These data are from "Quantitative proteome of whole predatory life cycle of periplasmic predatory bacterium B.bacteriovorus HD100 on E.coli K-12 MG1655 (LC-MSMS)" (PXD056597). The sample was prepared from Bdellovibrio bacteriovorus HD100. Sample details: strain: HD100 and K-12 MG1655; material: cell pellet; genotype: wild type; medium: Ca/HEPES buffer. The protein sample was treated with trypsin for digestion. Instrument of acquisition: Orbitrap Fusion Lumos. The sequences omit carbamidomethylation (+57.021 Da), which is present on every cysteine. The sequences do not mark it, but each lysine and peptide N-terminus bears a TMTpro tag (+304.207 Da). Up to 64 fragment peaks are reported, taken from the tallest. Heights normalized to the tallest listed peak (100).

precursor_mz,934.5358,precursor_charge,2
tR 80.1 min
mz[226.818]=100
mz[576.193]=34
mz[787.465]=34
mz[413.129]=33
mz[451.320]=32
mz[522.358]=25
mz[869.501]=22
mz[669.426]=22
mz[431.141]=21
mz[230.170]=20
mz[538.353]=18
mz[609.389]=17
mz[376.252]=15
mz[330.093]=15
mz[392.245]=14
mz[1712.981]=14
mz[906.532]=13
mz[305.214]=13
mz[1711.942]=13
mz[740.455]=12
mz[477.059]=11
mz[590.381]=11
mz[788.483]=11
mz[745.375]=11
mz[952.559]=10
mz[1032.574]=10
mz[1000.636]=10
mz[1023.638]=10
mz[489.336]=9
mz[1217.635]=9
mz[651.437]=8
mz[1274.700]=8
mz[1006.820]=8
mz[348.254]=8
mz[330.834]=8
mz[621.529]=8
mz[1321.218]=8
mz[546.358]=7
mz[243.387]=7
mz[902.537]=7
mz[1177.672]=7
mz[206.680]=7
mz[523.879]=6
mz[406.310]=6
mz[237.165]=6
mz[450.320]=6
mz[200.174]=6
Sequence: ALTYYTEALSK [99%]
Formula: C74[13C]14H140N14[15N]4O25
Monoisotopic mass: 1867.0588 Da
Error: -0.9 ppm
Source protein: Adventurous gliding motility protein U (Bd2374, Q6MKL4)
Taxon: Bdellovibrio bacteriovorus
Residues whose order the peaks leave open: T6-A8
Ions assigned: y1 at 451.320 | y2 at 538.353 | y3 at 651.437 | y6 at 952.559 | b1 at 376.252 | b2 at 489.336 | b3 at 590.381 | b8 at 1217.635 | a1 at 348.254 | intact tag at 305.214
Apparently also in the isolation window: QIEILVYPTGK/2 at m/z 935.07, with b2 at 546.358 | y3 at 609.389 | b4 at 788.483 | y5 at 869.501 | b6 at 1000.636